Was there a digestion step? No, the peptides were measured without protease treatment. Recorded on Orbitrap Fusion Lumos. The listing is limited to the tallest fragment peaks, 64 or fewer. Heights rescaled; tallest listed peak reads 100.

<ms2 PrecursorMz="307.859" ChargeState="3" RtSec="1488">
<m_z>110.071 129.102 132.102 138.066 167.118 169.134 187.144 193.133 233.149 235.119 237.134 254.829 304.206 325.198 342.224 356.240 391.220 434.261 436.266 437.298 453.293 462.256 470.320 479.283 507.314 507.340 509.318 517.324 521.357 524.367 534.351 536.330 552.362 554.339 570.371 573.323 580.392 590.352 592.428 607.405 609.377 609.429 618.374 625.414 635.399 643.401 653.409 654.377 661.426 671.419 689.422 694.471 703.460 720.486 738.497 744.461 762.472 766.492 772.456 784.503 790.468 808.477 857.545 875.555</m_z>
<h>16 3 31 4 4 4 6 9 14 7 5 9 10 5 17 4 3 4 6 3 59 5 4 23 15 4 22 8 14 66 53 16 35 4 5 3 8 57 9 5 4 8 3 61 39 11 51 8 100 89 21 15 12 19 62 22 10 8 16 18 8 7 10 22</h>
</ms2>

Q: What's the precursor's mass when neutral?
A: Take the m/z, subtract 1.00728, multiply what remains by 3, and you get 920.555 Da.

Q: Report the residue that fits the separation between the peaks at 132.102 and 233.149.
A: The peaks are 101.047 apart, matching threonine (T) with residue mass 101.048.

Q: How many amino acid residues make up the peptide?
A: Length: 8 residues.

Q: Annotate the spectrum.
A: 110.071 (imm(H)) | 132.102 (y1) | 233.149 (y2) | 235.119 (b2) | 325.198 (internal PRA) | 356.240 (internal RAK) | 391.220 (b3) | 434.261 (a4) | 453.293 (internal PRAK) | 462.256 (b4) | 552.362 (internal PRAKV) | 573.323 (b5-NH3) | 590.352 (b5) | 653.409 (internal PRAKVT) | 661.426 (a6) | 689.422 (b6) | 762.472 (a7) | 766.492 (y7-H2O) | 772.456 (b7-H2O) | 784.503 (y7) | 790.468 (b7)

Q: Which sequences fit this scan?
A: HPRAKVTL, near certain, 99%

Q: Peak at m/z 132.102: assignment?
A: The ion y1 gives the peak at m/z 132.102; it corresponds to the last residue (L), charge 1+.

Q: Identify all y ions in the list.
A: y1, y2 and y7.